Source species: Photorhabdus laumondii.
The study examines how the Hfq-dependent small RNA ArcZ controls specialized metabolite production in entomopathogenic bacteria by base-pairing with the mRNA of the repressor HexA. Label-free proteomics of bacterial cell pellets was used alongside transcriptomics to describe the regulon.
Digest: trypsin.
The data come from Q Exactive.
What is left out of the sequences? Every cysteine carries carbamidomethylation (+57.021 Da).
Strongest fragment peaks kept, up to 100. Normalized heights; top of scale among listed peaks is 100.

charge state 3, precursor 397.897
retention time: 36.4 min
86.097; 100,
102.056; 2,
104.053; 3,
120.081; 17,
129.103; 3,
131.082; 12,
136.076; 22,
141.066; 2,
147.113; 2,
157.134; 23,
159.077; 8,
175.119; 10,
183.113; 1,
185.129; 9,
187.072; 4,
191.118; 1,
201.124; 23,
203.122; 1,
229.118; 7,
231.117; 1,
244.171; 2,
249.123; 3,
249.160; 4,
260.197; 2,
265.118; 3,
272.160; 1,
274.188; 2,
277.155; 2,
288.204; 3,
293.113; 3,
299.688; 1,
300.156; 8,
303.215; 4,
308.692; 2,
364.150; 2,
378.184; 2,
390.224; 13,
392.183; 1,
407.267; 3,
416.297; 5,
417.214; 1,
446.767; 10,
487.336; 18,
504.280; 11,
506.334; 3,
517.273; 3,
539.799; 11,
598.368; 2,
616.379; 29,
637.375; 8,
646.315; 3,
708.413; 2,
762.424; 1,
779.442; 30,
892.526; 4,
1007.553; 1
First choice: LADLYEALKR
Confidence in the match: firm
Modifications: none; Cleavages seen: 9 of 9; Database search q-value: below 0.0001; Protein: 2-oxoglutarate dehydrogenase E1 component (sucA, A0A6L9JM94); Taxon: Photorhabdus laumondii; Stretches of unproven order: none
Annotation: imm(L/I) at 86.097 | imm(E) at 102.056 | imm(Y) at 136.076 | a2+ at 157.134 | internal AD-CO at 159.077 | y1+ at 175.119 | b2+ at 185.129 | internal AD at 187.072 | internal DL-CO at 201.124 | internal DL at 229.118 | y4++ at 244.171 | internal LY-CO at 249.160 | internal YE-CO at 265.118 | a3+ at 272.160 | internal LY at 277.155 | internal YE at 293.113 | y5-H2O++ at 299.688 | b3+ at 300.156 | y2+ at 303.215 | y5++ at 308.692 | internal YEA at 364.150 | y6++ at 390.224 | internal DLY at 392.183 | y3+ at 416.297 | y7++ at 446.767 | y4+ at 487.336 | y8++ at 504.280 | y9++ at 539.799 | y5-H2O+ at 598.368 | y5+ at 616.379 | y6+ at 779.442 | y7+ at 892.526 | y8+ at 1007.553